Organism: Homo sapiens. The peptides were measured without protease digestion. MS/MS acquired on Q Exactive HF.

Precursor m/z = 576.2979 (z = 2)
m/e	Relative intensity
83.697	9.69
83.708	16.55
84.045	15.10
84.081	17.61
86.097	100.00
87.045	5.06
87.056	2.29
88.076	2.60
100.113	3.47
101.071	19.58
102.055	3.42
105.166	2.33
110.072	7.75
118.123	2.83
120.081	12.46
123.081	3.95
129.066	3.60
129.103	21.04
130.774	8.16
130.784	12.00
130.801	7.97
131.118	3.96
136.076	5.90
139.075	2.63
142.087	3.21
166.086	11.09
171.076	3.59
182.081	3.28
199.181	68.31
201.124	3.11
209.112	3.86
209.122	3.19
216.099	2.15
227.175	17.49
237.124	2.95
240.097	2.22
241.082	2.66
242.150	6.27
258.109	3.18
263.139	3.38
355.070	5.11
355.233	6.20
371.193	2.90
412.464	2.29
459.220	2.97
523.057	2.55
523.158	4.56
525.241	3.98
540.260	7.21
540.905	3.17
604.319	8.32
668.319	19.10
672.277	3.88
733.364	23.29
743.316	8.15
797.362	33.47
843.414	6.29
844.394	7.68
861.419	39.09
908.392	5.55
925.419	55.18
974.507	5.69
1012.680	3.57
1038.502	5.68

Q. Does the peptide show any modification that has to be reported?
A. Yes. Mods: oxidation on M7.

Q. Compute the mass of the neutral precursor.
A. It is 1150.581 Da, since (m/z − 1.00728) × 2 gives that value.

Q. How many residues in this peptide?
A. 9 amino acid residues.

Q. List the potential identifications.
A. ILQEQRM[Oxidation]AF - confident

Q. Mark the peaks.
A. Imm-L/I 86.097 | a2 199.181 | y7 925.419 | y7-CH4SO 861.419 | y6 797.362 | y6-CH4SO 733.364 | Imm-Q 101.071 | y5 668.319 | b2 227.175 | Imm-E-H2O 84.045 | Imm-F 120.081 | y1 166.086 | y5-CH4SO 604.319 | y4 540.260 | LQ internal 242.150 | b3 355.233 | y8-CH4SO 974.507 | y8 1038.502 | y7-NH3 908.392 | Imm-E 102.055 | QE internal 258.109 | y2 237.124 | LQE internal 371.193 | QE-H2O internal 240.097

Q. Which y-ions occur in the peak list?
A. y1, y2, y4, y5, y6, y7 and y8.

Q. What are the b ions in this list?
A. b2 and b3.

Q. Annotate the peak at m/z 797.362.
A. mz=797.362; ion=y6; description=the last 6 residues (EQRMAF), charge 1+